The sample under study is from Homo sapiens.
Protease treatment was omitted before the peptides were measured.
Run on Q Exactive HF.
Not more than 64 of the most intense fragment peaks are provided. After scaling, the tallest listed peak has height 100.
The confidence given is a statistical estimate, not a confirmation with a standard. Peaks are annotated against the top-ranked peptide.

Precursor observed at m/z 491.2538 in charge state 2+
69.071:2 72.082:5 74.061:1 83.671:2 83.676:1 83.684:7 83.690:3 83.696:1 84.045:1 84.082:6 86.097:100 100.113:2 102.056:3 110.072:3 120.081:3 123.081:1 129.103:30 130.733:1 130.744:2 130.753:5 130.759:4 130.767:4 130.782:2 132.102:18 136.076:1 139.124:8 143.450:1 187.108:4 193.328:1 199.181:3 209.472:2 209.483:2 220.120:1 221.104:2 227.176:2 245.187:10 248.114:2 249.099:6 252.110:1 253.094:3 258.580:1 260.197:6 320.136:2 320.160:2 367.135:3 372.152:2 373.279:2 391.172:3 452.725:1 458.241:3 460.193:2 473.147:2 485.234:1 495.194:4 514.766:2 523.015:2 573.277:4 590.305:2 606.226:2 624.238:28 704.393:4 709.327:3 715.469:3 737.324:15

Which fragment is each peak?
m/z 132.10: y1
m/z 245.19: y2
m/z 253.09: b2
m/z 367.14: b3
m/z 495.19: b4
m/z 624.24: b5
m/z 737.32: b6
m/z 227.18: y2-H2O
m/z 606.23: b5-H2O
m/z 709.33: a6
m/z 252.11: int. HN
m/z 372.15: int. NQE
m/z 485.23: int. NQEI
m/z 84.05: immonium E-H2O
m/z 86.10: immonium L/I
m/z 102.06: immonium E
m/z 110.07: immonium H

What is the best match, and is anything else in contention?
1. DHNQEILL [0.99]

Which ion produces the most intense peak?
m/z 86.097 is identified as immonium L/I, representing the immonium ion of leucine or isoleucine.